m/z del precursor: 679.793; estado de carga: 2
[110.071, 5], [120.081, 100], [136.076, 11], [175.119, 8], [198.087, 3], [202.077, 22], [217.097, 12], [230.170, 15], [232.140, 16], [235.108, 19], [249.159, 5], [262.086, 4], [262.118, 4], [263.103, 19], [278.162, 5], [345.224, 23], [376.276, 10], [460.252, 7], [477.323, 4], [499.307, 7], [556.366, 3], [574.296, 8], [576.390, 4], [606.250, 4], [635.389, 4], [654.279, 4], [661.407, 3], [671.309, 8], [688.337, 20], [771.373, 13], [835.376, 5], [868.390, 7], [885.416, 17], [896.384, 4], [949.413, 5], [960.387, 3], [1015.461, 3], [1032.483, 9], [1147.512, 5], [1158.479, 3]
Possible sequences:
* FDFNM[+15.9949]NNDLGR | 99%
Mods: oxidation on M5
Formula: C57H83N17O20S
Intensity explained: 68%
Backbone bonds with an ion: 9 of 10
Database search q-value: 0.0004
Observed mass: 1357.571 Da
Peak identities:
120.081 → imm. F
345.224 → y_3
688.337 → y_6
263.103 → b_2
235.108 → a_2
885.416 → y_8-CH4SO
232.140 → y_2
771.373 → y_7-CH4SO
1032.483 → y_9-CH4SO
574.296 → y_5
175.119 → y_1
671.309 → y_6-NH3
460.252 → y_4
1147.512 → y_10-CH4SO
949.413 → y_8
835.376 → y_7
262.118 → FN internal
262.086 → NM[+15.9949] internal

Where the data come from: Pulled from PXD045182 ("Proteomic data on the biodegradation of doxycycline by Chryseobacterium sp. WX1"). The biological source of the sample is Chryseobacterium sp. P567. The protein sample was treated with trypsin for digestion. Acquired on Orbitrap Exploris 480 with HCD.